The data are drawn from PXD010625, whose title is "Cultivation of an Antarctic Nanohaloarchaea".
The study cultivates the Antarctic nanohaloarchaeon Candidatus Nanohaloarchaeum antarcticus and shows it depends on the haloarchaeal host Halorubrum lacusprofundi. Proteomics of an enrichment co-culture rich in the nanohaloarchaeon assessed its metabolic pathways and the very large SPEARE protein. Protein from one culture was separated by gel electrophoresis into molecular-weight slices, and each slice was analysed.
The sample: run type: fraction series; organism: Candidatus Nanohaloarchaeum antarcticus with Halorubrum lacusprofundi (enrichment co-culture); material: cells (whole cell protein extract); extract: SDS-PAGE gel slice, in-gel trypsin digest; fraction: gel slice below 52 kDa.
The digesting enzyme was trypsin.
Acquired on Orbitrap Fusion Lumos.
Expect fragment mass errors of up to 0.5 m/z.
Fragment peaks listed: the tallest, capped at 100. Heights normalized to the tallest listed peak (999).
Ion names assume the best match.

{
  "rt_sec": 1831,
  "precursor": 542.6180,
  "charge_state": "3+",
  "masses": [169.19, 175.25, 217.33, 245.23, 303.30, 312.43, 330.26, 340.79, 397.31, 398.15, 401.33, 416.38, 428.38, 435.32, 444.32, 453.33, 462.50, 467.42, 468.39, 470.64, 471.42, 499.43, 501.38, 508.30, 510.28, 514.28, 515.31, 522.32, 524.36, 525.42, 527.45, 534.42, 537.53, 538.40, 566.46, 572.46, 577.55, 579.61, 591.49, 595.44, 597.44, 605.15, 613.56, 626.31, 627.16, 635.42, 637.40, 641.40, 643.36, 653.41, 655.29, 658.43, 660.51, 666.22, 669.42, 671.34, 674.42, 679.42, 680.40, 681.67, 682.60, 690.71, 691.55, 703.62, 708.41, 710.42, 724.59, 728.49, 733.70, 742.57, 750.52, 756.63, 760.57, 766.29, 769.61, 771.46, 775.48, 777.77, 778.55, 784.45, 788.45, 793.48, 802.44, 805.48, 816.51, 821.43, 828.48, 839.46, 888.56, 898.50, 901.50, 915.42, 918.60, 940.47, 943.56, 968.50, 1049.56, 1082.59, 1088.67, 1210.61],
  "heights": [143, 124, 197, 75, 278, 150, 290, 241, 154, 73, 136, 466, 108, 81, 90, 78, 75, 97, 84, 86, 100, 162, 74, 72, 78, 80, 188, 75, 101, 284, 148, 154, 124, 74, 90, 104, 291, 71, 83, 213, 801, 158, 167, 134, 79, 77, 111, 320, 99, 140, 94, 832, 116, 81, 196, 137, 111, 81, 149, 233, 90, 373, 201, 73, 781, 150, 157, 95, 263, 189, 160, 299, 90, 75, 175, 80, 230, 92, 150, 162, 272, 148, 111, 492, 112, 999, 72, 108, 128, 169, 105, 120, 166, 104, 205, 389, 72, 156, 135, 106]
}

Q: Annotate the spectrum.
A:
- y1, 175.25
- y2, 303.30
- b4, 401.33
- y3, 416.38
- a5, 510.28
- y10^2, 613.56
- y5-NH3, 641.40
- y5, 658.43
- b7, 708.41
- y12^2, 742.57
- y6-NH3, 788.45
- y6, 805.48
- b8, 821.43
- y7, 918.60
- b9, 968.50
- b10, 1082.59
- y9, 1088.67
- b11, 1210.61

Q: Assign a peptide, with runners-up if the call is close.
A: AAEEHGLLFNQIQR, 99%

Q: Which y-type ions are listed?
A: y1, y2, y3, y5, y6, y7, y9, y10 and y12.

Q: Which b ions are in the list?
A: b4, b7, b8, b9, b10 and b11.